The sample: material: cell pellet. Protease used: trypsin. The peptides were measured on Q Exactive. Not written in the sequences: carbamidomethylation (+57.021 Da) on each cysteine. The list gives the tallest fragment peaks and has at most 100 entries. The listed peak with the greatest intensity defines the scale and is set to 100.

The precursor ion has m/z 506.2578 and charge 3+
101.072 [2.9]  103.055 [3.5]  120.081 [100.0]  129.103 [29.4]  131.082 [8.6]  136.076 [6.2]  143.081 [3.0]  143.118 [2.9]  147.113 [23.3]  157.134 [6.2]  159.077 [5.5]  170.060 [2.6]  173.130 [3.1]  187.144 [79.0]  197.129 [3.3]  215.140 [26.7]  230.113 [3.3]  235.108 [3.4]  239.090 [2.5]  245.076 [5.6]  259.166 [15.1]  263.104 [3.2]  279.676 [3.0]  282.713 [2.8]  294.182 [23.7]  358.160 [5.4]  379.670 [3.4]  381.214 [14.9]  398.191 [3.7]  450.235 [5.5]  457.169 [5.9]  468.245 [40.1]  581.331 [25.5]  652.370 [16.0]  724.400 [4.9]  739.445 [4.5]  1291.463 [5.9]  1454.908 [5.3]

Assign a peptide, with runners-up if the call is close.
TLEDFTSAALSSFK, probability 0.99

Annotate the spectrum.
120.08 = Imm-F, 129.10 = y1-H2O, 131.08 = int. SA-CO, 143.08 = int. AA, 147.11 = y1, 159.08 = int. SA, 187.14 = a2, 197.13 = b2-H2O, 215.14 = b2, 230.11 = int. SAA, 235.11 = int. SF, 245.08 = int. ED, 263.10 = int. DF, 294.18 = y2, 358.16 = int. LED, 381.21 = y3, 450.24 = y4-H2O, 468.25 = y4, 581.33 = y5, 652.37 = y6

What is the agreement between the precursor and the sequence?
Calculated m/z 506.2558 implies an error of +3.9 ppm.

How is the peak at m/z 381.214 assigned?
That peak, m/z 381.214, is y3: the last 3 residues (SFK), charge 1+.